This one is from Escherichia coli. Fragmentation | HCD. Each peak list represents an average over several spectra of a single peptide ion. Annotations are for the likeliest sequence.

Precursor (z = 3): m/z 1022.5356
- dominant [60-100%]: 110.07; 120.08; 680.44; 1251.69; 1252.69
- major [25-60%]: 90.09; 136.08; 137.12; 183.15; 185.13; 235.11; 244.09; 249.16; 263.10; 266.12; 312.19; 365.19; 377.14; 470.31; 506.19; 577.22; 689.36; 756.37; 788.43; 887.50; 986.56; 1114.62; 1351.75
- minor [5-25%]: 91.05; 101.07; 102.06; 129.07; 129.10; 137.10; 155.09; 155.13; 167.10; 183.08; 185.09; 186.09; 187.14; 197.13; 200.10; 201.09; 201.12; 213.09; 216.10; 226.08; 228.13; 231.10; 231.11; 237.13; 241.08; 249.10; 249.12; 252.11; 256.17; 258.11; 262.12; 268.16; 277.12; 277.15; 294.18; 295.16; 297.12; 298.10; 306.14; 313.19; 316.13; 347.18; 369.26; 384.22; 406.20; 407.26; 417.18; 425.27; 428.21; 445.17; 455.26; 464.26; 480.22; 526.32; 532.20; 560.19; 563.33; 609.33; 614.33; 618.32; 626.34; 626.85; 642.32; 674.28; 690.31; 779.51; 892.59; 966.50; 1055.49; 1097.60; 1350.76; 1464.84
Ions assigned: 155.13 [y1] | 256.17 [y2] | 369.26 [y3] | 470.31 [y4] | 680.44 [y6] | 779.51 [y7] | 892.59 [y8] | 277.15 [b2] | 406.20 [b3] | 642.32 [b5] | 756.37 [b6] | 966.50 [b8] | 137.12 [y1-H2O] | 249.16 [a2] | 614.33 [a5] | 294.18 [int(PIT-H2O)] | 312.19 [int(PIT)] | 425.27 [int(PITL)] | 428.21 [int(GQEI)] | 480.22 [int(EVHN)] | 526.32 [int(PITLT)] | 101.07 [Q immonium] | 102.06 [E immonium] | 110.07 [H immonium] | 136.08 [Y immonium]
Peptide candidates:
1. YIEVHNPLSTTEAQFEGQEIVPITLTK(+8)	probable, 90%
Modifications: a heavy SILAC label on K27
Molecular formula: C132[13C]6H217N31[15N]2O45
Theoretical neutral mass: 3064.5848 Da
Intensity explained: 31%
Bonds covered: 12 of 26
Protein: Probable L,D-transpeptidase YbiS (ybiS, P0AAX8)
Species: Escherichia coli